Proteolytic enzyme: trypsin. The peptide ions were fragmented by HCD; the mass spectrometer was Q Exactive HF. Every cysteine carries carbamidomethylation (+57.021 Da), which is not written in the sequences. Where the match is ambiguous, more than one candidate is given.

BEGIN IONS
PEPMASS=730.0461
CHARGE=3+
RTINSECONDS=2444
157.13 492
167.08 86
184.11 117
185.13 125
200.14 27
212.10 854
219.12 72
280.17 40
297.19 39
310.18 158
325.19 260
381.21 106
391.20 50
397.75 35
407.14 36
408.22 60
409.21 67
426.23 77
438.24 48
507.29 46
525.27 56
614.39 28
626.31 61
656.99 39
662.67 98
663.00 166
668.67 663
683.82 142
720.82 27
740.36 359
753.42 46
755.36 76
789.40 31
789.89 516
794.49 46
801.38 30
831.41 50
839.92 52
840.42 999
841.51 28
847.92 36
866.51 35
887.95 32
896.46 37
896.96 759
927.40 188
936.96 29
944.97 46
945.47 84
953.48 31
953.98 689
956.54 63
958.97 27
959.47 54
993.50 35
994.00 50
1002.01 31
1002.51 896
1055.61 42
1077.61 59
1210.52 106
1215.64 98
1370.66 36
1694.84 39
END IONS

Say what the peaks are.
157.13 a2+, 184.11 int(PN-CO), 185.13 b2+, 212.10 int(PN), 310.18 y2+, 325.19 int(IPN), 381.21 y3+, 426.23 int(PNLT), 438.24 y4+, 525.27 y5+, 626.31 y6+, 668.67 y19+++, 683.82 y13++, 740.36 y14++, 755.36 y7+, 789.89 y15++, 831.41 y16-H2O++, 840.42 y16++, 887.95 y17-H2O++, 896.96 y17++, 927.40 y9+, 944.97 y18-H2O++, 945.47 y18-NH3++, 953.98 y18++, 993.50 y19-H2O++, 994.00 y19-NH3++, 1002.51 y19++, 1210.52 y12+

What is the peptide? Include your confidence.
AIPNLTVIRPADGN(deam)ETSGAYK
P(correct): 98%